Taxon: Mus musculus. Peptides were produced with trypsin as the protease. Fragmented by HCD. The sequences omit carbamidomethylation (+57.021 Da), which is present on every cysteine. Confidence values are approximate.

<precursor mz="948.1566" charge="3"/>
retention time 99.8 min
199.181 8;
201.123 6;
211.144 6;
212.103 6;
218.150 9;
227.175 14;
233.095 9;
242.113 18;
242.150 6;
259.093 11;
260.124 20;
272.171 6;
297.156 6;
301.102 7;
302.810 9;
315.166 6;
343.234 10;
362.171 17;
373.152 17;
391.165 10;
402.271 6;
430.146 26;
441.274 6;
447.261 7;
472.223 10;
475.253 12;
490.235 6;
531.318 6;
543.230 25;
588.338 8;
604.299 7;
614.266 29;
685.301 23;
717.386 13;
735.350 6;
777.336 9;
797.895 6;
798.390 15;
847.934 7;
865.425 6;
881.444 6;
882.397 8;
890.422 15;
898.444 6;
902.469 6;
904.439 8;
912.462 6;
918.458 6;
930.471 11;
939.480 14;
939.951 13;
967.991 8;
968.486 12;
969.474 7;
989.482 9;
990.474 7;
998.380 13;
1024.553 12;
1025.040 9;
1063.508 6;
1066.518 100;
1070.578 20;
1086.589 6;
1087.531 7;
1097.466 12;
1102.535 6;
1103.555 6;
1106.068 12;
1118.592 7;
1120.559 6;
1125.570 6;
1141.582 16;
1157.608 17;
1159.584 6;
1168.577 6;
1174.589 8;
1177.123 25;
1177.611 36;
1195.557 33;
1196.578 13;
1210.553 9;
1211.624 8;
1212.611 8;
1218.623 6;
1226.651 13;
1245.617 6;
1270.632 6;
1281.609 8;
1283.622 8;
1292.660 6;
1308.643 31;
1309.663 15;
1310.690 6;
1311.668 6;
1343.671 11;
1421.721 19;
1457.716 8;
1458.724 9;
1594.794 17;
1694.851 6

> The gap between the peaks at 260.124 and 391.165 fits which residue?
gap=131.041; residue=methionine (M); residue mass=131.040

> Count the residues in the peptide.
Residues: 26.

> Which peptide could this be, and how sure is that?
* SATMVAAYLIQVHNWSPEEAIEAIAK [secure, 99%]

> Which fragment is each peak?
m/z 201.123: y2-NH3+
m/z 218.150: y2+
m/z 242.113: b3-H2O+
m/z 242.150: int. VAA
m/z 260.124: b3+
m/z 373.152: b4-H2O+
m/z 391.165: b4+
m/z 402.271: y4+
m/z 472.223: b5-H2O+
m/z 490.235: b5+
m/z 531.318: y5+
m/z 797.895: y14++
m/z 902.469: y16-H2O++
m/z 967.991: y17++
m/z 968.486: y17++ iso1
m/z 1024.553: y18++
m/z 1070.578: y10+
m/z 1106.068: y19++
m/z 1141.582: y20++
m/z 1157.608: y11+
m/z 1168.577: y21-NH3++
m/z 1177.123: y21++
m/z 1226.651: y22++
m/z 1343.671: y12+
m/z 1421.721: precursor++
m/z 1457.716: y13+
m/z 1458.724: y13+ iso1
m/z 1594.794: y14+

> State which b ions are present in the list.
b3, b4 and b5.

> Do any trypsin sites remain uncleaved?
None.

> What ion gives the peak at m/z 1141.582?
That's y20++ at m/z 1141.582, in other words the last 20 residues (AYLIQVHNWSPEEAIEAIAK), charge 2+.

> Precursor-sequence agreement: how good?
Theoretical m/z 948.1530; mass error +3.8 ppm.